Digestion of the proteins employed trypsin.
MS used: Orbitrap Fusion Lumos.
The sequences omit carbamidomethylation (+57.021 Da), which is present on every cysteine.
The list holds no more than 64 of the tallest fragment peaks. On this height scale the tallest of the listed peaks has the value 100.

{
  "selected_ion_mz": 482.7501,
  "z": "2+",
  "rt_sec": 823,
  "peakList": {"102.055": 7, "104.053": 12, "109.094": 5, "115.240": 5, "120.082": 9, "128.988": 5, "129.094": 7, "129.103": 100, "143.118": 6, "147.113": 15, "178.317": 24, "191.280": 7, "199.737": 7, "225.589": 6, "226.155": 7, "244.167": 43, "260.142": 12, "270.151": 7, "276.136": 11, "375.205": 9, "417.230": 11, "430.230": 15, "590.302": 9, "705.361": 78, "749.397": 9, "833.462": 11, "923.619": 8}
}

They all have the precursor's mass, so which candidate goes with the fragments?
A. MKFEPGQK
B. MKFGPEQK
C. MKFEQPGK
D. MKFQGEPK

Option D. Count of matched b and y ions: 5 for A, 5 for B, 5 for C and 7 for D.

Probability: 99%
Peak annotations:
- 129.103: y1-H2O+
- 705.361: y6+
- 244.167: y2+
- 430.230: y4+
- 147.113: y1+
- 260.142: b2+
- 104.053: Imm-M
- 276.136: int. FQ
- 417.230: y7++
- 833.462: y7+
- 120.082: Imm-F
- 226.155: y2-H2O+
- 102.055: Imm-E